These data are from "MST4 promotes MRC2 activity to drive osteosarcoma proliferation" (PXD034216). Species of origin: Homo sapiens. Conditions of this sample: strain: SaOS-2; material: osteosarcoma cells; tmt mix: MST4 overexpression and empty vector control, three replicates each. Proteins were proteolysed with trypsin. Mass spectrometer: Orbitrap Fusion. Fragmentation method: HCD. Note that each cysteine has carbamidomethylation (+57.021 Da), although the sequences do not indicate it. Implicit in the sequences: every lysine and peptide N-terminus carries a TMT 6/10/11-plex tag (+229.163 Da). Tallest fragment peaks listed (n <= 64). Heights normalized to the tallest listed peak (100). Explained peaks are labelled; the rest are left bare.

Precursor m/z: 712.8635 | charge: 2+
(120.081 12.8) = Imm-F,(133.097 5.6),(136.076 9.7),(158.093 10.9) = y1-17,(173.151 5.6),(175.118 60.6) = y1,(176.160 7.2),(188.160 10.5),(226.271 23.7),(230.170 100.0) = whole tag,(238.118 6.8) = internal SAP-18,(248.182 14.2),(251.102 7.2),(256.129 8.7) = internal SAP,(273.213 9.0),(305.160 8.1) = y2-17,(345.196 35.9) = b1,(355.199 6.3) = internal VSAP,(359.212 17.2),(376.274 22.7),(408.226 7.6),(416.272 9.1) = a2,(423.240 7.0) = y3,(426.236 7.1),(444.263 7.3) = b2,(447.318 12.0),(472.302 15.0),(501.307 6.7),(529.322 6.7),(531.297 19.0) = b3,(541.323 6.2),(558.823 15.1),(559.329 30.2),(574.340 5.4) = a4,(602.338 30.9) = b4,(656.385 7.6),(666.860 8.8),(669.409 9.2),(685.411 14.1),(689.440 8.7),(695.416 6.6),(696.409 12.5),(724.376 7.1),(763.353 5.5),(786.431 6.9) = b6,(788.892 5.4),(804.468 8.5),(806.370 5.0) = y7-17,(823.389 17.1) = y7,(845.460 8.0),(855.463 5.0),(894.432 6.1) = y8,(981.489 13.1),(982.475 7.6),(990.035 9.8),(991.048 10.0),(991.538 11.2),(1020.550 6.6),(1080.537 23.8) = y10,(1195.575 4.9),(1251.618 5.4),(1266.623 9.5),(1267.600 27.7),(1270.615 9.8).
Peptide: DVSAPSSETFR
Posterior probability: 0.99
Mods: only the fixed ones | Monoisotopic mass: 1423.7146 Da | Explained intensity: 46% | Bonds covered: 7 of 10 | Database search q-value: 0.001 | Protein's organism: Homo sapiens